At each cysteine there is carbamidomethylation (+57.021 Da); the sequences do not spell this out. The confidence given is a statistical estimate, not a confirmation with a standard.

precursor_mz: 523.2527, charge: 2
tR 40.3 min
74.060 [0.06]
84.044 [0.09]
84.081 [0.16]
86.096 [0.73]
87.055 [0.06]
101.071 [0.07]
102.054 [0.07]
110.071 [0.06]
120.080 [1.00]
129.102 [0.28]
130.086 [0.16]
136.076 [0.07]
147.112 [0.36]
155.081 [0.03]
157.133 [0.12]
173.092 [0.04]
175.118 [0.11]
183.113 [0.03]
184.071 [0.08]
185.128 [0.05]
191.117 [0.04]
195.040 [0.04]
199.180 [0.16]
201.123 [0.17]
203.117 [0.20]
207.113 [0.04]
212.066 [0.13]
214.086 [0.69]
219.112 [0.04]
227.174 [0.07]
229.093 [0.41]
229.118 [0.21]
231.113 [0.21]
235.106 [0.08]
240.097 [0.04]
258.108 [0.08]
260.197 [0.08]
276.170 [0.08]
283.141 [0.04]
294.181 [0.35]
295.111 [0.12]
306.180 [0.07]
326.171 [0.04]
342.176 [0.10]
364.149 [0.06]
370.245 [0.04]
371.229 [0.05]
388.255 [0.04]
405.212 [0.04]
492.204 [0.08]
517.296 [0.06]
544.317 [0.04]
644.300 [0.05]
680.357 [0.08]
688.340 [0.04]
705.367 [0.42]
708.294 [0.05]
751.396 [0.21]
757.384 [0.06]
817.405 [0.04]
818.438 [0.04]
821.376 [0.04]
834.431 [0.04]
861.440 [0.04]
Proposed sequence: FM[Oxidation]AYEQIK
Chance of being right: 99%
Alternative assignments: none
Mods: oxidation on M2 | Monoisotopic mass: 1044.4950 Da | Cleavages seen: 6 of 7 | Residues the ladder does not order: F1-M2
Explained peaks:
- 147.112: y1 +K
- 260.197: y2 +I
- 388.255: y3 +Q
- 517.296: y4 +E
- 680.357: y5 +Y
- 751.396: y6 +A
- 295.111: b2 +FM[Oxidation]
- 129.102: y1-H2O
- 130.086: y1-NH3
- 370.245: y3-H2O
- 371.229: y3-NH3
- 834.431: y7-CH4SO
- 231.113: b2-CH4SO
- 364.149: int. AYE
- 492.204: int. AYEQ
- 84.044: Imm-E-H2O
- 84.081: Imm-K-NH3
- 86.096: Imm-L/I
- 101.071: Imm-Q
- 102.054: Imm-E
- 120.080: Imm-F
- 136.076: Imm-Y

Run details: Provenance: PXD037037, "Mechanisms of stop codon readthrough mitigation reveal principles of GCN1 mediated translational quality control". Organisms in this study: Caenorhabditis elegans and Homo sapiens. Enzyme: trypsin. Measured on Q Exactive HF (HCD).